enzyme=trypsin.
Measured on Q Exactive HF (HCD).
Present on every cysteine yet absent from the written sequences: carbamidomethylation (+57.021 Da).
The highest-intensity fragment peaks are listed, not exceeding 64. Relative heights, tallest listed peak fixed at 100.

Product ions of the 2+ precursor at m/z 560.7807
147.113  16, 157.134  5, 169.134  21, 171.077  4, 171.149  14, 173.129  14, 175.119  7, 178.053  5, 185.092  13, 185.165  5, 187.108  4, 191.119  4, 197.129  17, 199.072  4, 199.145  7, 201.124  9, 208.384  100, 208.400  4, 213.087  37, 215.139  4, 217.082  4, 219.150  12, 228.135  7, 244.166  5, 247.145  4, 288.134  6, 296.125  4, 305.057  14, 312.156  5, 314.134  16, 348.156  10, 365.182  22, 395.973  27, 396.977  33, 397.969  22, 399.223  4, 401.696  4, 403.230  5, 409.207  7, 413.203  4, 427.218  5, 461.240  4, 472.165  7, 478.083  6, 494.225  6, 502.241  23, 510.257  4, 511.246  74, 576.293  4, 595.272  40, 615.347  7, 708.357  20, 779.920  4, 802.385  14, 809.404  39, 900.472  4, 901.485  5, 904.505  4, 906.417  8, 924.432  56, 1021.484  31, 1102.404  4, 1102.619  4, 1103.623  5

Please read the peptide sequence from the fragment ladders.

From precursor m/z 560.7807 and charge 2+, the neutral mass comes to 1119.547 Da.

y ions in order from the C-terminus, measured from water plus a proton (19.018):
y1 147.113: +128.095 = K
y? 365.182: +218.069 = a mass that would fit A + M(+15.99), or M + S
y? 494.225: +129.043 = E
y? 595.272: +101.047 = T
y? 708.357: +113.085 = L/I
y? 809.404: +101.047 = T
y? 924.432: +115.028 = D
y? 1021.484: +97.052 = P
Remainder from the last y ion to MH+: 99.07 = V

Beginning at a proton (1.007), read the b ions from the N-terminus:
b2 197.129: +196.122 = a mass that would fit P + V
b3 312.156: +115.027 = D
b4 413.203: +101.047 = T

Sequence with mass gaps: VPDTLTE{218.069}K. Leu and Ile weigh the same, so both are written L.

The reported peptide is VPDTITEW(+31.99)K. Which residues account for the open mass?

W(+31.99) accounts for the 218.069 gap (calc. 218.069).
The whole peptide comes to 1119.545 Da, against 1119.547 measured.

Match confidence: 90%
Ions assigned:
- y(1), 147.113
- y(2), 365.182
- y(3), 494.225
- y(4), 595.272
- y(5), 708.357
- y(6), 809.404
- y(7), 924.432
- y(8), 1021.484
- y(8)++, 511.246
- b(2), 197.129
- b(3), 312.156
- b(4), 413.203
- y(2)-NH3, 348.156
- y(7)-H2O, 906.417
- y(8)-H2O++, 502.241
- a(2), 169.134
- int(PD-CO), 185.092
- int(DT-H2O), 199.072
- int(PD), 213.087
- int(TI), 215.139
- int(DT), 217.082
- int(PDT-H2O), 296.125
- int(PDT), 314.134
- int(PDTI), 427.218